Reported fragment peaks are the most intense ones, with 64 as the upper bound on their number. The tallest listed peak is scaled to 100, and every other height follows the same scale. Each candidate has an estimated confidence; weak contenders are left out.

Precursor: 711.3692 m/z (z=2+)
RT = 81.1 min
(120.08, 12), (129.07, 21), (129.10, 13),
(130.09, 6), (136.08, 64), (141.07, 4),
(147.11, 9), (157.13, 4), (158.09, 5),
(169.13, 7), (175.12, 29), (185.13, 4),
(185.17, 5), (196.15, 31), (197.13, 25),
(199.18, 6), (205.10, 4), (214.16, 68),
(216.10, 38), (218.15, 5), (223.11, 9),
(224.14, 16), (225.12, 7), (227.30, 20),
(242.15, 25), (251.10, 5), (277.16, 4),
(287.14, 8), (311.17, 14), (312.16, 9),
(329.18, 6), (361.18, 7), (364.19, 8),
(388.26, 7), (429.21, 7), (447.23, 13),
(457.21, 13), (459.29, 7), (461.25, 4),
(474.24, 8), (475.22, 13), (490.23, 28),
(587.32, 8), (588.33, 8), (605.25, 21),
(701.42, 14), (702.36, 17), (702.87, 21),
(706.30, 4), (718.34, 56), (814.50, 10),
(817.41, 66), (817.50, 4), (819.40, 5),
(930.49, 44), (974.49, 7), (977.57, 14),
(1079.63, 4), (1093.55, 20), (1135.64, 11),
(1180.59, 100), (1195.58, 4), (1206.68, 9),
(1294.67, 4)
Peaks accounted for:
y1 +R	175.12
y3 +AD	361.18
y4 +E	490.23
y5 +D	605.25
y6 +L	718.34
y7 +V	817.41
y8 +L	930.49
y9 +Y	1093.55
y10 +S	1180.59
b2 +QI	242.15
b3 +S	329.18
y1-NH3	158.09
b2-H2O	224.14
b2-NH3	225.12
b3-H2O	311.17
b3-NH3	312.16
b4-H2O	474.24
b4-NH3	475.22
b5-H2O	587.32
a2	214.16
precursor-H2O 2+	702.36
internal SY-CO	223.11
internal SY	251.10
internal YL	277.16
internal ISY	364.19
imm(Y)	136.08
precursor-H2O 2+ isotope	702.87
Proposed sequence: QISYLVLDEADR
Confidence in the match: near certain
Other candidates: n/a
Formula: C62H100N16O22 | Theoretical neutral mass: 1420.7198 Da | Precursor error: +2.8 ppm | Precursor neutral mass: 1420.724 Da

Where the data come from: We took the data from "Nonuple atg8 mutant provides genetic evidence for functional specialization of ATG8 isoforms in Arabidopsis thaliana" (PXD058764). Sample: Arabidopsis thaliana. Sample conditions: strain: Col-0; material: seedlings, 7-day-old; extract: streptavidin pull-down of biotinylated proteins, on-bead trypsin digest. The sample was digested using trypsin. Instrument: Orbitrap Exploris 480, HCD.